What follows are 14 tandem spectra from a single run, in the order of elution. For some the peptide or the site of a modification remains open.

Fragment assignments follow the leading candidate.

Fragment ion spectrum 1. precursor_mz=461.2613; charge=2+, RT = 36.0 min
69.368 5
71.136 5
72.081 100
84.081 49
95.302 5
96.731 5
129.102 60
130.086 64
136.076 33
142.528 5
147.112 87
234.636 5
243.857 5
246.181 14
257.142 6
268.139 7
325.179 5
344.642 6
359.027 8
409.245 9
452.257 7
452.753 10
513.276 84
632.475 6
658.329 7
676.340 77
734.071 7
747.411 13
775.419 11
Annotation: 147.112 = y1, 246.181 = y2, 409.245 = y3, 513.276 = b4, 257.142 = b4++, 676.340 = b5, 129.102 = y1-H2O, 130.086 = y1-NH3, 268.139 = b2-NH3, 658.329 = b5-H2O, 452.257 = parent-H2O++, 72.081 = imm(V), 84.081 = imm(K-NH3), 136.076 = imm(Y)
Potential peptides:
1) QRLDYVK | fairly high, 85%
2) something unlisted | very low, 15%
Modified residues: none | Molecular formula: C41H68N12O12 | Backbone bonds with an ion: 3 of 6 | Measured neutral mass: 920.508 Da

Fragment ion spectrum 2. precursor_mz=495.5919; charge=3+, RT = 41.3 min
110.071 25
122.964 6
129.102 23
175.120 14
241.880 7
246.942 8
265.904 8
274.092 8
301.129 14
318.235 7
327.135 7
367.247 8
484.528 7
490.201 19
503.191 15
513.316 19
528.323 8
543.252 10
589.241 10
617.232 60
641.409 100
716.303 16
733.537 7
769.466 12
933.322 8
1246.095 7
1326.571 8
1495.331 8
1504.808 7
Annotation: 641.409 = y5, 769.466 = y6, 301.129 = b2, 503.191 = b4, 617.232 = b5, 716.303 = b6, 129.102 = y1-H2O, 589.241 = a5, 367.247 = int(PLR), 110.071 = imm(H)
Potential peptides:
1) HYSDNVQPLRQK | fairly high, 90%
Modified residues: none | Molecular formula: C64H101N21O20 | Backbone bonds with an ion: 5 of 11 | Measured neutral mass: 1483.754 Da

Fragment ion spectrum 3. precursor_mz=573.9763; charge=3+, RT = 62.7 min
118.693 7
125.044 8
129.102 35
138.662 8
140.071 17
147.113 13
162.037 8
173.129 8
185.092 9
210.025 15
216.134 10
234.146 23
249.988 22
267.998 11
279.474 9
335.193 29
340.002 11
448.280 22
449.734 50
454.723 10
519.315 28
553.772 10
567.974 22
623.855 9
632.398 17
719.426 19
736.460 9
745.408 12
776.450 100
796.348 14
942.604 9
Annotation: 147.113 = y1, 234.146 = y2, 335.193 = y3, 448.280 = y4, 519.315 = y5, 632.398 = y6, 719.426 = y7, 776.450 = y8, 623.855 = y12++, 745.408 = y14++, 129.102 = y1-H2O, 216.134 = y2-H2O, 567.974 = parent-H2O+++
Potential peptides:
1) ETDKKDNLGSLALTSK | high, 99%
Modified residues: none | Molecular formula: C72H126N20O28 | Backbone bonds with an ion: 10 of 15 | Source protein: Treble clef zinc finger domain-containing protein (C3747_2g119, A0A2V2XL05) | Residues: 153-168 | Measured neutral mass: 1718.907 Da

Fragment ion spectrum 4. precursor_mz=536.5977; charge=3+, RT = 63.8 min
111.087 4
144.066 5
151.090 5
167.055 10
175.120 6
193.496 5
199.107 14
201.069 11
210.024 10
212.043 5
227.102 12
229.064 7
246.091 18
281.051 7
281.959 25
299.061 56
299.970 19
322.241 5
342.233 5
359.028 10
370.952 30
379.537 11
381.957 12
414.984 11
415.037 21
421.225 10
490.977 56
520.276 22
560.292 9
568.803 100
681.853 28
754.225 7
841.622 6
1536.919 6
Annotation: 175.120 = y1, 421.225 = y7++, 520.276 = y9++, 568.803 = y10++, 681.853 = y12++, 246.091 = b2, 560.292 = y10-NH3++, 229.064 = b2-NH3
Potential peptides:
1) MNPEPPTPGMPQRR | fairly high, 90%
Modified residues: none | Molecular formula: C67H110N22O20S2 | Backbone bonds with an ion: 5 of 13 | Measured neutral mass: 1606.771 Da

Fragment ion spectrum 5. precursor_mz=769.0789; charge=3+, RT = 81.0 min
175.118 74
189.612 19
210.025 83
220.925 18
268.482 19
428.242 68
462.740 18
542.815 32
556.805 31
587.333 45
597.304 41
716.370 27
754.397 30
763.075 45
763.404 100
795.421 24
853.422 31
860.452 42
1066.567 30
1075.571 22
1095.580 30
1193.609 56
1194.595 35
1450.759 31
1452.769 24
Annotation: 175.118 = y1, 587.333 = y5, 716.370 = y6, 853.422 = y7, 462.740 = y8++, 1193.609 = y11, 597.304 = y11++, 1450.759 = y14, 428.242 = b7++, 556.805 = b10++, 1452.769 = b14, 795.421 = b15++, 1095.580 = b10-NH3, 763.075 = parent-H2O+++, 763.404 = parent-NH3+++
Potential peptides:
1) SLRLNRDGTVPTAAHEAPLMR | fairly high, 90%
Modified residues: none | Molecular formula: C97H165N33O30S | Backbone bonds with an ion: 7 of 20 | Measured neutral mass: 2304.215 Da

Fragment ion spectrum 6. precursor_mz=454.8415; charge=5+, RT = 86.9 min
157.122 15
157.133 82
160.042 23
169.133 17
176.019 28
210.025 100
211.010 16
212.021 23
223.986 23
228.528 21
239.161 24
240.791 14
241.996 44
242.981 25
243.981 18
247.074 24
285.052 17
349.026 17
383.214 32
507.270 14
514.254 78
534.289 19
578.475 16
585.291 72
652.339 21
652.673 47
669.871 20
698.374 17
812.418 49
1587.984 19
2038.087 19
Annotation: 383.214 = y3, 514.254 = y4, 585.291 = y5, 698.374 = y6, 812.418 = y7, 669.871 = y12++, 652.339 = y18+++, 157.133 = a2, 652.673 = y18+++ isotope
Potential peptides:
1) ALMDASSKQGVEKINIAMAHR | fairly high, 90%
Modified residues: none | Molecular formula: C95H164N30O30S2 | Backbone bonds with an ion: 7 of 20 | Measured neutral mass: 2269.171 Da

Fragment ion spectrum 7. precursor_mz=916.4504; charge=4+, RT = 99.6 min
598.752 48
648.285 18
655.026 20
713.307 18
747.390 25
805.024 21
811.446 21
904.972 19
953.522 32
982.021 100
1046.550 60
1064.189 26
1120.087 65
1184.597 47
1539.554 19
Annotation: 953.522 = y17++, 982.021 = y18++, 655.026 = y18+++, 1046.550 = y19++, 1120.087 = y20++, 1184.597 = y21++, 598.752 = b11++, 648.285 = b12++
Potential peptides:
1) MGPTSHVNEENVEFEGPSTPTRGDLPKHFPTVR | low, 60%
2) something unlisted | low, 40%
Measured neutral mass: 3661.772 Da

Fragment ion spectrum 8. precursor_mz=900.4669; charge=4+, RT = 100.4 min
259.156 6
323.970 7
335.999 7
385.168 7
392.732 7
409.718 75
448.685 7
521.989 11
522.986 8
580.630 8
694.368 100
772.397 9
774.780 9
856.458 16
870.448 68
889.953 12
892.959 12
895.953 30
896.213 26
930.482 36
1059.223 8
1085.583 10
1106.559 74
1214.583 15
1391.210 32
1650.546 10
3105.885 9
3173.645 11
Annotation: 409.718 = y7++, 870.448 = y18++, 580.630 = y18+++, 1106.559 = y24++, 1214.583 = y26++, 694.368 = b12++, 930.482 = b18++, 1391.210 = b29++, 895.953 = parent-H2O++++, 896.213 = parent-NH3++++, 385.168 = int(PADT)
Potential peptides:
1) AIFRRPTLSETDGGSASIPVGGVAASPADTSAPMRR | low, 60%
2) something unlisted | low, 40%
Measured neutral mass: 3597.838 Da

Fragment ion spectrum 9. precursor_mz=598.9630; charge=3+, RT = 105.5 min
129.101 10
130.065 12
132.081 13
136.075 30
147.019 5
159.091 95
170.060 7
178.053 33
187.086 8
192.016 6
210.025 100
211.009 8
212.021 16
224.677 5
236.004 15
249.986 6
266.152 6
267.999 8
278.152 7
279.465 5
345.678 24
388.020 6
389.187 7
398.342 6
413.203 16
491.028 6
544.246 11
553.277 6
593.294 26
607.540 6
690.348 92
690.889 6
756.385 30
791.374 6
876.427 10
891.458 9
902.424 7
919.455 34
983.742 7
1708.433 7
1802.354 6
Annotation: 278.152 = y2, 593.294 = y5, 690.348 = y6, 345.678 = y6++, 876.427 = y7, 756.385 = b7, 919.455 = b8, 553.277 = b9++, 129.101 = y1-H2O, 389.187 = y3-H2O, 902.424 = b8-NH3, 891.458 = a8, 413.203 = int(PSVE), 544.246 = int(PSVEM), 136.075 = imm(Y), 159.091 = imm(W)
Potential peptides:
1) KAQLGEEYWPSVEMK | fairly high, 90%
Modified residues: none | Molecular formula: C81H123N19O25S | Backbone bonds with an ion: 5 of 14 | Measured neutral mass: 1793.867 Da

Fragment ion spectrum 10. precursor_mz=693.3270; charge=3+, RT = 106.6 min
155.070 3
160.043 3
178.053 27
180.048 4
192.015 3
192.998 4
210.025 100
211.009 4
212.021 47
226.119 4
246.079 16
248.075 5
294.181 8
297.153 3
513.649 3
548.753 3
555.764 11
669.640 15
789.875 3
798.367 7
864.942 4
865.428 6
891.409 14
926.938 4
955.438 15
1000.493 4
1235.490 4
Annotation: 294.181 = y2, 555.764 = y9++, 798.367 = y13++, 891.409 = y14++, 926.938 = y15++, 955.438 = y16++, 226.119 = b3, 297.153 = b4
Potential peptides:
1) APGAWQLEDERSMSPEFK | fairly high, 90%
Modified residues: none | Molecular formula: C91H136N24O30S | Backbone bonds with an ion: 6 of 17 | Measured neutral mass: 2076.959 Da

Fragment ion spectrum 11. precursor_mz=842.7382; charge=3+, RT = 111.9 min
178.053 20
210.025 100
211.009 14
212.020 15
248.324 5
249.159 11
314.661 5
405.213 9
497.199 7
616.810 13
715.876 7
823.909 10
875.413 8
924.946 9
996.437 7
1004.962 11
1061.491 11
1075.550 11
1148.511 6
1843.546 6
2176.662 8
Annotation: 616.810 = y11++, 715.876 = y13++, 823.909 = y15++, 924.946 = y17++, 1004.962 = y18++, 1061.491 = y19++, 405.213 = b3, 996.437 = y18-NH3++, 249.159 = a2
Potential peptides:
1) YLQLC[Carbamidomethyl]SDTDVVPGNFRQESAAR | fairly high, 90%
Modified residues: carbamidomethylation on C5 | Molecular formula: C107H168N32O37S | Backbone bonds with an ion: 6 of 21 | Measured neutral mass: 2525.193 Da

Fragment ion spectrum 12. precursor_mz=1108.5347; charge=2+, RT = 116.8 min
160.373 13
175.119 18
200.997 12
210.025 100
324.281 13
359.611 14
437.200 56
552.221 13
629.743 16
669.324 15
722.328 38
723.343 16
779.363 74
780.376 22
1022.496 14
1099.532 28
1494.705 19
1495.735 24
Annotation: 175.119 = y1, 437.200 = y3, 552.221 = y4, 722.328 = y6, 779.363 = y13++, 1494.705 = b13, 1099.532 = parent-H2O++
Potential peptides:
1) LFSVPDHREIGQDAVDMMR | fairly high, 90%
Modified residues: none | Molecular formula: C94H150N28O30S2 | Backbone bonds with an ion: 5 of 18 | Measured neutral mass: 2215.055 Da

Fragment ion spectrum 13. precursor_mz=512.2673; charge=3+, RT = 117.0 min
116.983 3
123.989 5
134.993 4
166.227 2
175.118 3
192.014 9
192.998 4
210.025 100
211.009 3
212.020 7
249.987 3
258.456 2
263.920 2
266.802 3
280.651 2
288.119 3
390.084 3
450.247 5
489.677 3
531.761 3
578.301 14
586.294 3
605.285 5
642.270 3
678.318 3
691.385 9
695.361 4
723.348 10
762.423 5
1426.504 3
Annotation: 175.118 = y1, 450.247 = y3, 578.301 = y4, 691.385 = y5, 762.423 = y6, 288.119 = b3, 642.270 = b7-H2O
Potential peptides:
1) TGETVGDIALQQFR | fairly high, 90%
Modified residues: none | Molecular formula: C66H107N19O23 | Backbone bonds with an ion: 6 of 13 | Measured neutral mass: 1533.780 Da

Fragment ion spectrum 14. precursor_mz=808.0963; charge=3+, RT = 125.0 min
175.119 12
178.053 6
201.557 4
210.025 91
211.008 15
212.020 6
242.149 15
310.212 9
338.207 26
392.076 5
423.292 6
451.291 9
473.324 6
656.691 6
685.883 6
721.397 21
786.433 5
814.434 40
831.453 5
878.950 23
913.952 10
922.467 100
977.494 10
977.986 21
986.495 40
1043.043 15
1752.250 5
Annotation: 175.119 = y1, 473.324 = y4, 685.883 = y12++, 721.397 = y13++, 814.434 = y15++, 878.950 = y16++, 922.467 = y17++, 986.495 = y18++, 1043.043 = y19++, 338.207 = b3, 451.291 = b4, 913.952 = y17-NH3++, 977.494 = y18-H2O++, 977.986 = y18-NH3++, 310.212 = a3, 242.149 = int(LQ)
Potential peptides:
1) [Gln->pyro-Glu]-QLILQSEGEAQAEVNRAEGLKR | fairly high, 90%
Modified residues: cyclisation to pyroglutamate on the N-terminus | Molecular formula: C102H172N32O36 | Backbone bonds with an ion: 9 of 21 | Measured neutral mass: 2421.267 Da

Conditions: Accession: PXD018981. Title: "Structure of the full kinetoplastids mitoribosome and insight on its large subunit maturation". Species listed for the study: Leishmania tarentolae and Trypanosoma cruzi cruzi. Digestion of the proteins employed trypsin. Instrument for these spectra: Q Exactive.